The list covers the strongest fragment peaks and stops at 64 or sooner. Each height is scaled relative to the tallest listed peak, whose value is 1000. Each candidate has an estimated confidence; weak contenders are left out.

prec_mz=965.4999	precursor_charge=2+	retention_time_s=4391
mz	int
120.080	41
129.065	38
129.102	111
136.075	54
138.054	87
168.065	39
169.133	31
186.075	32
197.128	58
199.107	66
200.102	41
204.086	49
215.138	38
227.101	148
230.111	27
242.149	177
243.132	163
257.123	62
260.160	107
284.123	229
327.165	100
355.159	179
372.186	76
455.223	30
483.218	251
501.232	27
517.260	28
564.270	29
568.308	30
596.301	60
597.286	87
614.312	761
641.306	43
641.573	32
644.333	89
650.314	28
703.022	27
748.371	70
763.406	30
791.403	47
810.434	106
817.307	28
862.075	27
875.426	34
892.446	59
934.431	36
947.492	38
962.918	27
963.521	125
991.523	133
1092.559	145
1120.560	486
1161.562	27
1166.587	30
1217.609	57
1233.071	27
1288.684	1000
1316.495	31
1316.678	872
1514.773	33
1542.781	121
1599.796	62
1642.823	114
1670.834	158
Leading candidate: SRLTGEFTVEPVPEGAQL 99%
Mods: none
Elemental formula: C85H136N22O29
Precursor error: +0.5 ppm
Taxon: Homo sapiens
Precursor neutral mass: 1928.985 Da
Stretches of unproven order: S1-E6, Q17-L18
Assigned peaks: a12 = 1288.684, b12 = 1316.678, y6 = 614.312, b10 = 1120.560, internal PEGAQ = 483.218, internal PEG = 284.123, internal PEGA = 355.159, y2-H2O = 242.149, y2-NH3 = 243.132, b16 = 1670.834, internal EP = 227.101, a10 = 1092.559, b9 = 991.523, a9 = 963.521, b14 = 1542.781, y2 = 260.160, y8 = 810.434, b6 = 644.333, y6-NH3 = 597.286, internal EP-CO = 199.107, b15 = 1599.796, internal GAQ = 257.123, y6-H2O = 596.301, b8 = 892.446, internal PV = 197.128, b11 = 1217.609, b7 = 791.403, internal AQ = 200.102, imm F = 120.080, internal GA = 129.065, internal LT = 215.138, b8-NH3 = 875.426, a14 = 1514.773, internal PV-CO = 169.133, a7 = 763.406, y5 = 517.260

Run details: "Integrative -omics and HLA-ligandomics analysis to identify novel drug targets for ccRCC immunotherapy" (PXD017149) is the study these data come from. The sample analysed here came from Homo sapiens. The sample: material: tumor tissue; clinical group: clear cell renal cell carcinoma; extract: HLA class II peptides (Tü39 and L243 immunoprecipitation). These are peptides measured without any protease digest. The fragmentation method was HCD, and the measurements were made on LTQ Orbitrap.